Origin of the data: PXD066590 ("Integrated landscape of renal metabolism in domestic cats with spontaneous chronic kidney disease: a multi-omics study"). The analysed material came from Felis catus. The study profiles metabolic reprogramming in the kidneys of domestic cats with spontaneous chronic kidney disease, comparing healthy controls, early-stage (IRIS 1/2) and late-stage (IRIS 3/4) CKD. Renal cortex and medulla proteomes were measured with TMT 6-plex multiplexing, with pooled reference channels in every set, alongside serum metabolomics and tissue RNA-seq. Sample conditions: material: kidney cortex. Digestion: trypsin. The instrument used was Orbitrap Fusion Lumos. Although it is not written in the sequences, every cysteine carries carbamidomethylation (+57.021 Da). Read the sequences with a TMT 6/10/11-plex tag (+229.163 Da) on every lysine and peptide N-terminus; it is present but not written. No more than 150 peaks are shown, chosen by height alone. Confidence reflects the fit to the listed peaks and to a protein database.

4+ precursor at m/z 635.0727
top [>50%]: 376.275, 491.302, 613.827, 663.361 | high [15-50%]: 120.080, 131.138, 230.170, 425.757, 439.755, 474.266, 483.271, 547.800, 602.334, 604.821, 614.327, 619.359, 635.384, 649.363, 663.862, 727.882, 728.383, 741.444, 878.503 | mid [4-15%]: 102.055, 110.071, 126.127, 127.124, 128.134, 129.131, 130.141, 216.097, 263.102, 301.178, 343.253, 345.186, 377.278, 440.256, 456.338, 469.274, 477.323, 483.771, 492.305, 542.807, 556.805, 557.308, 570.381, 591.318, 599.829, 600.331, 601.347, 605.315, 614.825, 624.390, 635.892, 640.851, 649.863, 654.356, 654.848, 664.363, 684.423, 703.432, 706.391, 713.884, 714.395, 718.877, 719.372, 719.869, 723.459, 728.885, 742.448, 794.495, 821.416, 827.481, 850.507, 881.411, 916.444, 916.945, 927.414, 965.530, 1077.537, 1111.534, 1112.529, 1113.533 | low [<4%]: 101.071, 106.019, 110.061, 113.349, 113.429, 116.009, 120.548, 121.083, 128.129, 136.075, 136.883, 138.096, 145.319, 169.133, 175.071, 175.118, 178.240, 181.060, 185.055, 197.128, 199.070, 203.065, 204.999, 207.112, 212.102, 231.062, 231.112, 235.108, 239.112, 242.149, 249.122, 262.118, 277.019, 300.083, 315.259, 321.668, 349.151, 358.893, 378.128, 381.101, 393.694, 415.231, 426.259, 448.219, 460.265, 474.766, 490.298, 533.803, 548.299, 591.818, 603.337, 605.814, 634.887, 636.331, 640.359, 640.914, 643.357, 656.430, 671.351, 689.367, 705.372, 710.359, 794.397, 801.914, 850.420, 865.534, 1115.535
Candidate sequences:
1. IINNGHSFNVEFDDSQDK [99%]
Modifications: only the fixed ones
Chemical formula: C105[13C]8H171N27[15N]2O37
Monoisotopic mass: 2536.2600 Da
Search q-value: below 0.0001
Organism: Felis catus
Neutral mass: 2536.262 Da
What each peak is: 613.83: b9 2+; 491.30: y2; 376.28: y1; 663.36: b10 2+; 120.08: imm F; 483.27: b7 2+; 727.88: b11 2+; 614.33: b9 2+ isotope; 741.44: b5; 230.17: cleaved tag; 547.80: b8-H2O 2+; 474.27: b7-H2O 2+; 131.14: reporter ion; 619.36: y3; 663.86: b10 2+ isotope; 728.38: b11 2+ isotope; 602.33: y3-NH3; 439.76: b6 2+; 878.50: b6; 604.82: b9-H2O 2+; 130.14: reporter ion; 128.13: reporter ion; 126.13: reporter ion; 719.37: b11-NH3 2+; 556.81: b8 2+; 263.10: internal-FD; 110.07: imm H; 127.12: reporter ion; 706.39: y4; 343.25: b1; 377.28: y1 isotope; 492.31: y2 isotope; 821.42: y5; 614.83: b9 2+ 2nd isotope; 301.18: y3-H2O 2+; 570.38: b3; 456.34: b2; 684.42: b4; 440.26: b6 2+ isotope; 850.51: a6; 345.19: y4-NH3 2+; 483.77: b7 2+ isotope; 742.45: b5 isotope; 654.85: b10-NH3 2+; 728.89: b11 2+ 2nd isotope; 916.44: b14 2+; 718.88: b11-H2O 2+; 654.36: b10-H2O 2+; 719.87: b11-NH3 2+ isotope; 916.95: b14 2+ isotope; 557.31: b8 2+ isotope; 129.13: reporter ion; 664.36: b10 2+ 2nd isotope; 965.53: b7; 601.35: y3-H2O; 216.10: internal-SQ; 102.06: imm E; 203.07: internal-DS; 315.26: a1; 474.77: b7-H2O 2+ isotope; 548.30: b8-H2O 2+ isotope; 235.11: internal-SF; 378.13: internal-FDD; 850.42: b13-NH3 2+; 603.34: y3-NH3 isotope; 101.07: imm Q; 349.15: internal-SFN; 175.07: internal-DS-CO; 656.43: a4; 689.37: y4-NH3; 207.11: internal-SF-CO; 185.06: internal-DS-H2O; 231.06: internal-DD; 262.12: internal-FN; 448.22: internal-SFNV; 121.08: imm F isotope; 128.13: reporter ion